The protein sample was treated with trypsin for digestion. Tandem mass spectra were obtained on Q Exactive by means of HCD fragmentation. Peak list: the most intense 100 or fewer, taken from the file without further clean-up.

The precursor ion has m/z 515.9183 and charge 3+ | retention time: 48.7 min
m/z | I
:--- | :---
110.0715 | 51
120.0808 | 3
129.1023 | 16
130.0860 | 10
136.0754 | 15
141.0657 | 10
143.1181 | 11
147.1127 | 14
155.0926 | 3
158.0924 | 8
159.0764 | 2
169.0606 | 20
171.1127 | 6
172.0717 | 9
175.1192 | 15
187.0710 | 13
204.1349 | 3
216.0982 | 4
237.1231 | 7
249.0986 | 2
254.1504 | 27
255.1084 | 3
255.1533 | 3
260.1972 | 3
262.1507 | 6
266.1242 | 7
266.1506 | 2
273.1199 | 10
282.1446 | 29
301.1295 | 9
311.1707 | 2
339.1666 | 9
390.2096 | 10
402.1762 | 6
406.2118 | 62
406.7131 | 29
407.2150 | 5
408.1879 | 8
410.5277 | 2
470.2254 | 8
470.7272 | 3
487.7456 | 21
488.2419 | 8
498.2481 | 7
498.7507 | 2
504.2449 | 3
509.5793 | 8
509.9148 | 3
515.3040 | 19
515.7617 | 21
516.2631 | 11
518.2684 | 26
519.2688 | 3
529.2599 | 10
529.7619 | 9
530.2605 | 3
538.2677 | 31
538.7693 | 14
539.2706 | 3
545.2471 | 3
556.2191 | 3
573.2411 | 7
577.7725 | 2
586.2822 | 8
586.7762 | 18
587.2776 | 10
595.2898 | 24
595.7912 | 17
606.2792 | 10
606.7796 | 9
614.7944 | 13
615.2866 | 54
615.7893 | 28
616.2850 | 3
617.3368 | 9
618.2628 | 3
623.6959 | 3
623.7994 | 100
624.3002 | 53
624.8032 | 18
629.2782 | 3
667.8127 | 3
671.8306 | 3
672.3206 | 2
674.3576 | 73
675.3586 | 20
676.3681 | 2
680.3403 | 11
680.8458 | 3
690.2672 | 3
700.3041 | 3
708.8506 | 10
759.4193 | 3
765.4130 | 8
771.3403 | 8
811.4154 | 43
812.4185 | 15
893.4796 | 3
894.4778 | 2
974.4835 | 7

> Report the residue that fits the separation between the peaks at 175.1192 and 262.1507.
Between the peaks lies a gap of 87.0315, matching serine (S), for which the residue mass is 87.0320.

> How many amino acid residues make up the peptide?
Its length is 14 residues.

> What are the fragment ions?
175.1192: y1; 262.1507: y2; 390.2096: y3; 518.2684: y4; 617.3368: y5; 674.3576: y6; 811.4154: y7; 406.2118: y7^2; 974.4835: y8; 487.7456: y8^2; 538.2677: y9^2; 595.2898: y10^2; 623.7994: y11^2; 680.3403: y12^2; 708.8506: y13^2; 187.0710: b2; 158.0924: y1-17; 529.2599: y9-18^2; 586.2822: y10-18^2; 586.7762: y10-17^2; 614.7944: y11-18^2; 615.2866: y11-17^2; 671.8306: y12-17^2; 169.0606: b2-18; 282.1446: b3-18; 339.1666: b4-18; 159.0764: a2; 143.1181: int(GL-28); 171.1127: int(GL); 172.0717: int(GN); 216.0982: int(NT); 255.1084: int(GNT-18); 273.1199: int(GNT); 301.1295: int(YH); 402.1762: int(TYH); 110.0715: immonium H; 136.0754: immonium Y; 406.7131: y7^2 13C; 407.2150: y7^2 13C2; 519.2688: y4 13C; 529.7619: y9-18^2 13C; 530.2605: y9-18^2 13C2; 538.7693: y9^2 13C; 539.2706: y9^2 13C2; 587.2776: y10-17^2 13C; 595.7912: y10^2 13C; 615.7893: y11-17^2 13C; 624.3002: y11^2 13C; 624.8032: y11^2 13C2; 675.3586: y6 13C; 676.3681: y6 13C2; 680.8458: y12^2 13C; 812.4185: y7 13C

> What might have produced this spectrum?
EGLGNTYHGVQQSR (99%)

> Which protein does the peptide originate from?
Uncharacterized protein (NEMVEDRAFT_v1g119021, A7SI28), residues 49 to 62.